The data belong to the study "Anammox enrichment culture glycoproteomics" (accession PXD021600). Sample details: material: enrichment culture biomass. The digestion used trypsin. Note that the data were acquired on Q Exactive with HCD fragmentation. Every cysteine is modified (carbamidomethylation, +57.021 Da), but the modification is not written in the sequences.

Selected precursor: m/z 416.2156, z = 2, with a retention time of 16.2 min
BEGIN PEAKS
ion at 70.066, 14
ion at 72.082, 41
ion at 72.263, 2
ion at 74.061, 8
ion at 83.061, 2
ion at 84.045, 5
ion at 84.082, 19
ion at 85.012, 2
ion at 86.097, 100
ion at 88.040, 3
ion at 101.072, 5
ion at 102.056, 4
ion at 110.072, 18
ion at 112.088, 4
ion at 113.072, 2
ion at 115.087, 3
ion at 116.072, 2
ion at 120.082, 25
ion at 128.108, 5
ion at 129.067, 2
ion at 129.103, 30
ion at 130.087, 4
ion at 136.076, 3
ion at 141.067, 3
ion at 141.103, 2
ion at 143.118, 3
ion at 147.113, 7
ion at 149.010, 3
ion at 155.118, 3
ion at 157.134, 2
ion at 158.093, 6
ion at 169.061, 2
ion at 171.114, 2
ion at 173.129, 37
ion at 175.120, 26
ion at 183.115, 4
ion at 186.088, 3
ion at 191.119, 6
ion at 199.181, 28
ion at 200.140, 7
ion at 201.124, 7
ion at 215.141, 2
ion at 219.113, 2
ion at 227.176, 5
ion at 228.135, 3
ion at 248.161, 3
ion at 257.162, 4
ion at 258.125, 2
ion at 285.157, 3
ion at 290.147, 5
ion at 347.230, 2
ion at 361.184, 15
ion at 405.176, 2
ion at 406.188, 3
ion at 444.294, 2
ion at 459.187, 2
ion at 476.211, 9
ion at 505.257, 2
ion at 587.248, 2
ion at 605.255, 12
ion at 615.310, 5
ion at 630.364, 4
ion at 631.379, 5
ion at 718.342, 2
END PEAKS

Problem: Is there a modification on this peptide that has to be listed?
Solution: Yes (deamidation on N4).

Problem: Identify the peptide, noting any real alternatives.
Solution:
1. LLEN[Deamidated]GER - firm

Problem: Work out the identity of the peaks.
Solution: 84.045 -> imm(E-H2O), 86.097 -> imm(L/I), 102.056 -> imm(E), 112.088 -> imm(R-NH3), 158.093 -> y(1)-NH3, 175.120 -> y(1), 199.181 -> a(2), 227.176 -> b(2), 361.184 -> y(3), 459.187 -> y(4)-NH3, 476.211 -> y(4), 587.248 -> y(5)-H2O, 605.255 -> y(5), 718.342 -> y(6)

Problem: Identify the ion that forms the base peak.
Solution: You are looking at imm(L/I) at m/z 86.097, which corresponds to the immonium ion of leucine or isoleucine.

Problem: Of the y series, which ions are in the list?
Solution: y1, y3, y4, y5 and y6.

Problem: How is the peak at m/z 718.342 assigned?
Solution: m/z 718.342: y(6), the last 6 residues (LENGER), charge 1+.